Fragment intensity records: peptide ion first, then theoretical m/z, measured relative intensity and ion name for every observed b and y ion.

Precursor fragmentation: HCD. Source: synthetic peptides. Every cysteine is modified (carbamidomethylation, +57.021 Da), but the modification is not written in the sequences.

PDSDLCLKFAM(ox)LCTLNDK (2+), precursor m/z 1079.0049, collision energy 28
147.1128[0.167] "y1"
262.1397[0.213] "y2"
376.1827[0.460] "y3"
415.1460[0.556] "b4"
489.2667[0.240] "y4"
528.2300[0.361] "b5"
590.3144[0.334] "y5"
688.2607[0.346] "b6"
750.3451[0.319] "y6"
801.3447[0.328] "b7"
863.4291[0.293] "y7"
871.9355[0.609] "y14++"
929.4397[0.803] "b8"
929.4490[0.803] "y15++"
948.4387[0.363] "b16++"
972.9650[1.000] "y16++"
1005.9521[0.491] "b17++"
1010.4645[0.319] "y8"
1030.4785[0.216] "y17++"
1076.5081[0.388] "b9"
1081.5016[0.447] "y9"
1147.5452[0.409] "b10"
1228.5701[0.935] "y10"
1356.6650[0.599] "y11"
1407.6647[0.192] "b12"
1469.7490[0.507] "y12"
1629.7798[0.254] "y13"

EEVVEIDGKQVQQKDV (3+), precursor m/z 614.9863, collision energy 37
118.0863[0.047] "y1"
233.1132[0.116] "y2"
259.0925[1.000] "b2"
358.1609[0.221] "b3"
361.2082[0.434] "y3"
457.2293[0.089] "b4"
486.7773[0.020] "y8++"
489.2667[0.132] "y4"
500.2533[0.051] "b9++"
515.2880[0.151] "y9++"
564.2826[0.053] "b10++"
572.8015[0.160] "y10++"
586.2719[0.008] "b5"
617.3253[0.134] "y5"
629.3435[0.123] "y11++"
693.8648[0.107] "y12++"
716.3937[0.104] "y6"
743.3990[0.052] "y13++"
792.9332[0.015] "y14++"
844.4523[0.060] "y7"
863.4363[0.023] "b15++"
972.5472[0.026] "y8"
1029.5687[0.090] "y9"
1127.5579[0.035] "b10"
1144.5957[0.124] "y10"
1257.6797[0.037] "y11"
1386.7223[0.024] "y12"

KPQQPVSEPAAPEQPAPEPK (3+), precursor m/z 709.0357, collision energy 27
147.1128[0.007] "y1"
187.1077[0.003] "y3++"
226.1550[0.037] "b2"
244.1656[0.169] "y2"
290.1661[0.006] "b5++"
319.6790[0.032] "y6++"
339.7003[0.012] "b6++"
354.2136[0.009] "b3"
373.2082[0.004] "y3"
383.2163[0.015] "b7++"
383.7083[0.016] "y7++"
447.7376[0.054] "b8++"
448.2296[0.031] "y8++"
470.2609[0.121] "y4"
482.2722[0.078] "b4"
496.2640[0.171] "b9++"
496.7560[1.000] "y9++"
531.7825[0.159] "b10++"
532.2745[0.261] "y10++"
541.2980[0.028] "y5"
567.3011[0.146] "b11++"
567.7931[0.083] "y11++"
579.3250[0.007] "b5"
615.8275[0.013] "b12++"
616.3195[0.281] "y12++"
638.3508[0.369] "y6"
678.3933[0.078] "b6"
680.8408[0.010] "y13++"
744.3781[0.022] "b14++"
765.4254[0.041] "b7"
766.4094[0.088] "y7"
792.9045[0.004] "b15++"
822.4174[0.002] "y16++"
828.4230[0.005] "b16++"
894.4680[0.320] "b8"
895.4520[0.183] "y8"
992.5048[0.604] "y9"
1062.5579[0.096] "b10"
1063.5419[0.125] "y10"
1133.5950[0.323] "b11"
1134.5790[0.217] "y11"
1231.6317[0.046] "y12"
1359.6903[0.009] "b13"
1360.6743[0.007] "y13"
1447.7063[0.006] "y14"
1487.7489[0.008] "b14"

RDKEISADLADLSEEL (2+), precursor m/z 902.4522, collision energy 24
132.1019[0.061] "y1"
261.1445[0.120] "y2"
272.1353[0.038] "b2"
390.1871[0.056] "y3"
458.2302[0.059] "b8++"
477.2191[0.120] "y4"
529.2729[0.076] "b4"
590.3032[0.078] "y5"
607.8042[0.482] "b11++"
642.3569[0.167] "b5"
664.3463[0.154] "b12++"
707.8622[0.170] "b13++"
772.3835[0.437] "b14++"
800.4261[0.097] "b7"
836.9048[1.000] "b15++"
889.4513[0.091] "y8"
915.4531[0.229] "b8"
1028.5371[0.186] "b9"
1099.5742[0.166] "b10"
1214.6012[0.312] "b11"
1327.6852[0.222] "b12"
1414.7173[0.102] "b13"
1543.7599[0.076] "b14"

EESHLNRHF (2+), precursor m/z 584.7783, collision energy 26
303.1452[0.160] "y2"
412.2197[0.180] "y6++"
455.7357[0.959] "y7++"
483.1834[0.099] "b4"
502.2389[1.000] "b8++"
520.2570[0.233] "y8++"
573.2892[0.334] "y4"
596.2675[0.157] "b5"
686.3733[0.307] "y5"
866.4115[0.123] "b7"
910.4642[0.091] "y7"

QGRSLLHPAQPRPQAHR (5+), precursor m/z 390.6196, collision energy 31
156.5926[0.067] "y2++"
175.1190[0.512] "y1"
192.1111[0.034] "y3++"
287.8316[0.043] "y7+++"
312.1779[0.144] "y2"
342.1884[0.408] "b3"
383.2150[0.077] "y3"
386.5477[0.418] "y10+++"
431.2437[1.000] "y7++"
480.2724[0.068] "b13+++"
480.7723[0.049] "b9++"
495.2730[0.404] "y8++"
530.7916[0.968] "y9++"
542.3045[0.048] "b5"
579.3180[0.962] "y10++"
608.3263[0.144] "y5"
655.3886[0.152] "b6"

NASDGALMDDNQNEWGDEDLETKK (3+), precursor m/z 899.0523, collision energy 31
147.1128[0.134] "y1"
186.0873[0.997] "b2"
273.1194[0.153] "b3"
275.2078[0.165] "y2"
376.2554[0.390] "y3"
388.1463[0.076] "b4"
445.1678[0.047] "b5"
489.2429[0.031] "y8++"
505.2980[0.265] "y4"
516.2049[0.105] "b6"
517.7537[0.026] "y9++"
610.7933[0.048] "y10++"
618.3821[0.378] "y5"
629.2889[0.057] "b7"
732.3361[0.034] "y12++"
733.4091[0.220] "y6"
853.3868[0.075] "y14++"
862.4517[0.314] "y7"
910.9003[0.064] "y15++"
968.4138[0.159] "y16++"
977.4786[0.141] "y8"
1033.9340[0.195] "y17++"
1034.5000[1.000] "y9"
1090.4761[0.139] "y18++"
1125.9946[0.057] "y19++"
1154.5054[0.123] "y20++"
1212.0188[0.060] "y21++"
1220.5793[0.610] "y10"
1255.5348[0.094] "y22++"
1349.6219[0.199] "y11"
1463.6649[0.222] "y12"
1591.7235[0.042] "y13"
1705.7664[0.055] "y14"
1820.7933[0.039] "y15"
1935.8203[0.064] "y16"

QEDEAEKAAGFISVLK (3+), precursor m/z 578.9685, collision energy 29
147.1128[0.333] "y1"
258.1085[0.147] "b2"
260.1969[0.358] "y2"
280.1943[0.053] "y5++"
353.7285[0.053] "y6++"
359.2653[0.094] "y3"
373.1354[0.018] "b3"
446.2973[0.598] "y4"
451.1985[0.044] "b8++"
517.3239[0.377] "y10++"
559.3813[0.541] "y5"
581.8452[0.134] "y11++"
617.3637[0.498] "y12++"
681.8850[0.237] "y13++"
688.8201[0.019] "b13++"
702.2577[0.074] "b6"
706.4498[0.228] "y6"
739.3985[0.617] "y14++"
763.4713[1.000] "y7"
803.9198[0.116] "y15++"
834.5084[0.676] "y8"
905.5455[0.582] "y9"
1033.6405[0.084] "y10"

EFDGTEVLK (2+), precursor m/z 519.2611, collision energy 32
147.1128[0.406] "y1"
260.1969[0.379] "y2"
277.1183[0.048] "b2"
359.2653[0.203] "y3"
381.2056[0.018] "y7++"
454.7398[0.028] "y8++"
488.3079[0.238] "y4"
589.3555[0.190] "y5"
646.3770[0.739] "y6"
761.4039[1.000] "y7"
908.4724[0.064] "y8"

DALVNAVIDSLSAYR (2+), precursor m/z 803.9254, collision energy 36
175.1190[0.260] "y1"
187.0713[0.708] "b2"
300.1554[1.000] "b3"
338.1823[0.086] "y2"
399.2238[0.122] "b4"
409.2194[0.096] "y3"
496.2514[0.252] "y4"
513.2667[0.044] "b5"
584.3038[0.201] "b6"
609.3355[0.087] "y5"
654.3513[0.008] "y12++"
683.3723[0.023] "b7"
696.3675[0.978] "y6"
811.3945[0.479] "y7"
924.4785[0.920] "y8"
1023.5469[0.647] "y9"
1094.5841[0.379] "y10"
1208.6270[0.890] "y11"
1307.6954[0.226] "y12"
1420.7794[0.008] "y13"